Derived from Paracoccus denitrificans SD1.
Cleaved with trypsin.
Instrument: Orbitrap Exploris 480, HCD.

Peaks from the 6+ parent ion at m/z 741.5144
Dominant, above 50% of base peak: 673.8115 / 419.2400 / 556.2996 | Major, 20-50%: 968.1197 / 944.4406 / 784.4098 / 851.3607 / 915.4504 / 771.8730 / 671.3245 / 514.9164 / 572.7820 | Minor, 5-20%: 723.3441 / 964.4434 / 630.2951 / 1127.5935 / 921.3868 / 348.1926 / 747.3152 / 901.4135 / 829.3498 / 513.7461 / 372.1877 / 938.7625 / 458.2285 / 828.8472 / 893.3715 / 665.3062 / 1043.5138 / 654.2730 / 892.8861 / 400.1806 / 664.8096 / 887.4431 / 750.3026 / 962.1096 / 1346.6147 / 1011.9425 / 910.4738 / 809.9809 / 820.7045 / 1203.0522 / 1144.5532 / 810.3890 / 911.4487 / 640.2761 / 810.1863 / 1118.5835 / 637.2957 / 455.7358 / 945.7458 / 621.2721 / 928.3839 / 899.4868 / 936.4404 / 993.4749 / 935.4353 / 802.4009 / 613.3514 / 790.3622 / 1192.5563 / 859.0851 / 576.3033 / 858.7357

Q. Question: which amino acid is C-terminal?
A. Arginine, symbol R.

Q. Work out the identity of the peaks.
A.
  419.24 y3 +PFR
  556.30 y4 +H
  671.32 y5 +D
  784.41 y6 +L
  915.45 y7 +M
  458.23 y7^2+
  1043.51 y8 +Q
  1144.55 y9 +T
  572.78 y9^2+
  630.30 y10^2+ +D
  1346.61 y11 +S
  673.81 y11^2+
  771.87 y13^2+ +PV
  514.92 y13^3+
  936.44 y16^2+ +EEA
  802.40 y21^3+
  887.44 y24^3+ +GPT
  400.18 b4
  723.34 b7 +VSH
  654.27 b12^2+
  747.32 b13^2+ +W
  828.85 b14^2+ +Y
  921.39 b16^2+ +QG
  820.70 b22^3+
  901.41 b24^3+ +LE
  944.44 b25^3+ +E
  968.12 b26^3+ +A
  513.75 y8-NH3^2+
  664.81 y11-H2O^2+
  372.19 a4
  665.31 y11-H2O^2+ isotope
  829.35 b14^2+ isotope

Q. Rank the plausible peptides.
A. GDNIVSHSDNMHWYQGPTLLGHLEEAPVSDTQMLDHPFR
How sure: 99%

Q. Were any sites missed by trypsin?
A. No missed cleavages.

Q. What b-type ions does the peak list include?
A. b4, b7, b12, b13, b14, b16, b22, b24, b25 and b26.

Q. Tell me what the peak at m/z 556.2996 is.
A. m/z 556.2996 = y4; the last 4 residues (HPFR), charge 1+.